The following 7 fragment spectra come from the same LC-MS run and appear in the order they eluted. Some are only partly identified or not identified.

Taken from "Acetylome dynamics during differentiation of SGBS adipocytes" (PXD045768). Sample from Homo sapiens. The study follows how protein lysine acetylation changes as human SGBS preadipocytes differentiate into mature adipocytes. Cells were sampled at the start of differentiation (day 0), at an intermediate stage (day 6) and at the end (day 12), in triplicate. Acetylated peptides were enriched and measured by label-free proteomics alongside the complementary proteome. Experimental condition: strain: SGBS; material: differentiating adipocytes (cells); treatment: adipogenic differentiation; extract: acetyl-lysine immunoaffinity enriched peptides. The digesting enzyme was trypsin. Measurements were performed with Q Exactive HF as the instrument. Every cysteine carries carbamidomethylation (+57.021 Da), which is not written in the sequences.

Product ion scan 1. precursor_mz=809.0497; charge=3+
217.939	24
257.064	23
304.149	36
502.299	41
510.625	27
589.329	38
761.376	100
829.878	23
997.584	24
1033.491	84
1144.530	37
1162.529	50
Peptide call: KKEESTAASETTEGSQGDSK[Acetyl]NAK
Confidence in the match: 0.55
Identified fragments: y4 at 502.299, y5 +S at 589.329, y7 +GD at 761.376, y10 +GSQ at 1033.491, y11 +E at 1162.529

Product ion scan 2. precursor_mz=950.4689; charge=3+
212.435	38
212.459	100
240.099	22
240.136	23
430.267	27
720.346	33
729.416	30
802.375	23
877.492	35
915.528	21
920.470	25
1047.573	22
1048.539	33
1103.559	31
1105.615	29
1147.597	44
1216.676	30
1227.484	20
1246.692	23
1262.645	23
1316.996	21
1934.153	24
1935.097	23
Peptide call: EQEHMINWVEK[Acetyl]HVVQSISTQQEK
Confidence in the match: 0.60
Identified fragments: y6 at 720.346, y8 +SI at 920.470, y9 +Q at 1048.539, y10 +V at 1147.597, b12 2+ at 802.375, b2-H2O at 240.099

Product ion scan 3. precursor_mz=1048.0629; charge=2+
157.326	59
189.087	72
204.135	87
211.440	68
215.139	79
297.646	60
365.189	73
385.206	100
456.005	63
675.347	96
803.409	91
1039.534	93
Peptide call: STITLDGGVLVHVQK[Acetyl]WDGK
Confidence in the match: 0.90
Precursor mass error: +0.1 ppm
Identified fragments: y2 +GK at 204.135, y5 +K[Acetyl]WD at 675.347, y6 +Q at 803.409, y8 +HV at 1039.534, b2 +ST at 189.087, b4-H2O at 385.206, internal-TI at 215.139

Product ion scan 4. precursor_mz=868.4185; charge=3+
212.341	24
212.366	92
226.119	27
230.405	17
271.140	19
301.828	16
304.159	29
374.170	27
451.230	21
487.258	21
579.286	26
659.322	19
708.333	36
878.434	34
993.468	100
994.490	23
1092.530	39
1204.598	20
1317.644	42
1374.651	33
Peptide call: VGNPFELDTQQGPQVDK[Acetyl]EQFER
Confidence in the match: 0.90
Precursor mass error: +1.4 ppm
Identified fragments: y2 +ER at 304.159, y3 +F at 451.230, y3 2+ at 226.119, y4 +Q at 579.286, y5 +E at 708.333, y6 +K[Acetyl] at 878.434, y7 +D at 993.468, y8 +V at 1092.530, y10 +PQ at 1317.644, y10 2+ at 659.322, y11 +G at 1374.651, b3 +VGN at 271.140, internal-PFE at 374.170, internal-PFEL at 487.258

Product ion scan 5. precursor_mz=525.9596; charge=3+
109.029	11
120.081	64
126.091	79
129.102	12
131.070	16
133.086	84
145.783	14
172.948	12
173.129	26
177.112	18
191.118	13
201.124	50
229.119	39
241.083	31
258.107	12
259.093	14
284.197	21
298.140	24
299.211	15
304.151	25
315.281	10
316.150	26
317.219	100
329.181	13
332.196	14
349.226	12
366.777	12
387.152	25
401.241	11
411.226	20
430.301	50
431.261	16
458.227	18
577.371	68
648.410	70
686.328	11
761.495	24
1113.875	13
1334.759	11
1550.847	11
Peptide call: VESLQEEIAFLK[Acetyl]K
Confidence in the match: 0.95
Precursor mass error: +0.9 ppm
Identified fragments: y2 +K[Acetyl]K at 317.219, y3 +L at 430.301, y4 +F at 577.371, y5 +A at 648.410, y6 +I at 761.495, b2 +VE at 229.119, b3 +S at 316.150, b6 +LQE at 686.328, y1-H2O at 129.102, y2-H2O at 299.211, b3-H2O at 298.140, b4-H2O at 411.226, a2 at 201.124, internal-EE-H2O at 241.083, internal-QE at 258.107, internal-EE at 259.093, internal-LK[Acetyl] at 284.197, internal-SLQ at 329.181, internal-IAF at 332.196, internal-QEE at 387.152, internal-ESLQ at 458.227, immonium F at 120.081, immonium K(ac)-NH3 at 126.091

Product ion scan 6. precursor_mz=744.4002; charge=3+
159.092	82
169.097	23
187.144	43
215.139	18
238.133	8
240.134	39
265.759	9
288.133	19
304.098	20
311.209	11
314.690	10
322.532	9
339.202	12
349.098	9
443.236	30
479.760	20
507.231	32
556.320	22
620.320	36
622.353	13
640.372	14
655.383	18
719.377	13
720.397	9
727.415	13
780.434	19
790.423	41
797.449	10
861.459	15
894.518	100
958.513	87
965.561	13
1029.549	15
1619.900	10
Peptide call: TLQTTISAVTWAPAAVLGM[Oxidation]AGR
Confidence in the match: 0.90
Precursor mass error: +0.4 ppm
Identified fragments: y5 at 507.231, y6 +L at 620.320, y8 +AV at 790.423, y9 +A at 861.459, y10 +P at 958.513, y10 2+ at 479.760, y11 +A at 1029.549, b2 +TL at 215.139, y5-CH4SO at 443.236, y6-CH4SO at 556.320, y7-CH4SO at 655.383, y10-CH4SO at 894.518, a2 at 187.144, internal-AP at 169.097, internal-APA at 240.134, internal-TW at 288.133, internal-PAAV at 339.202, immonium W at 159.092

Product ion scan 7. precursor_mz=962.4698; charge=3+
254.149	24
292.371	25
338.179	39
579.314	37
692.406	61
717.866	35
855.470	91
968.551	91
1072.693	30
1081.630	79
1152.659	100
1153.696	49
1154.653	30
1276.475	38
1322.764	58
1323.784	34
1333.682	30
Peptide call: TADPHDCSAYTGWTGIALLYLQLYR
Confidence in the match: 0.90
Precursor mass error: +0.7 ppm
Identified fragments: y2 +YR at 338.179, y4 +QL at 579.314, y5 +L at 692.406, y6 +Y at 855.470, y7 +L at 968.551, y8 +L at 1081.630, y9 +A at 1152.659, y11 +GI at 1322.764, b12 at 1276.475